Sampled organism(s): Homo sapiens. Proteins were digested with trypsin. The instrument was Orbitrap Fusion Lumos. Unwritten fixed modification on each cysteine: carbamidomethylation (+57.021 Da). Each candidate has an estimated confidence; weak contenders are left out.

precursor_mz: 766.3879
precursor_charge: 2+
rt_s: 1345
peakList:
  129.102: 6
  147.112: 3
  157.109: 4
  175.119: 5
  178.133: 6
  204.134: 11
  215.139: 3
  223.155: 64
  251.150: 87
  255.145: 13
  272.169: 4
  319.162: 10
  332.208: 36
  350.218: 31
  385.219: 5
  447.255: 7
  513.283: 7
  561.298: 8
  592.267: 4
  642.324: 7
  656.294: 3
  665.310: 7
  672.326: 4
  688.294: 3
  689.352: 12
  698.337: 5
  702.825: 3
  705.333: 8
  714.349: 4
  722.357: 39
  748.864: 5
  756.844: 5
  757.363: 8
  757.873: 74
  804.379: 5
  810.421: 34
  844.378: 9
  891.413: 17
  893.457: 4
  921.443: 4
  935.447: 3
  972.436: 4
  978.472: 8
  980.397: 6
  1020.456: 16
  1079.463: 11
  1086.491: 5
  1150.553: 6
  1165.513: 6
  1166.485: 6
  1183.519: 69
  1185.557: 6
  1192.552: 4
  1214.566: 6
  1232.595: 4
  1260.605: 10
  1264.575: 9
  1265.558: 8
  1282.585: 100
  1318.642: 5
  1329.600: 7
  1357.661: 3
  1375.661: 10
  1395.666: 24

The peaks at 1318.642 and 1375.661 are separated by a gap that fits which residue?
Taking the difference yields 57.019, in agreement with glycine (G), residue mass 57.021.

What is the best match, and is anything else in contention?
1. RGPAPQDQAGPGGAPR, almost certain

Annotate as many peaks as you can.
157.11: y1-H2O; 175.12: y1; 255.15: y2-NH3; 272.17: y2; 705.33: b7-NH3; 722.36: b7; 757.87: precursor-NH3²⁺; 810.42: y9; 893.46: a9; 921.44: b9; 978.47: b10; 1150.55: y12; 1260.61: b14; 1318.64: y14; 1357.66: b15; 1375.66: y15
Apparently also in the isolation window: HLVYESDQNKDGK, charge 2, m/z 766.87; its peaks: 147.11: y1; 204.13: y2; 251.15: b2; 319.16: y3; 350.22: b3; 447.26: y4; 513.28: b4; 561.30: y5; 642.32: b5; 689.35: y6; 804.38: y7; 844.38: b7; 891.41: y8; 972.44: b8; 1020.46: y9; 1183.52: y10; 1282.59: y11; 1329.60: b11; 1395.67: y12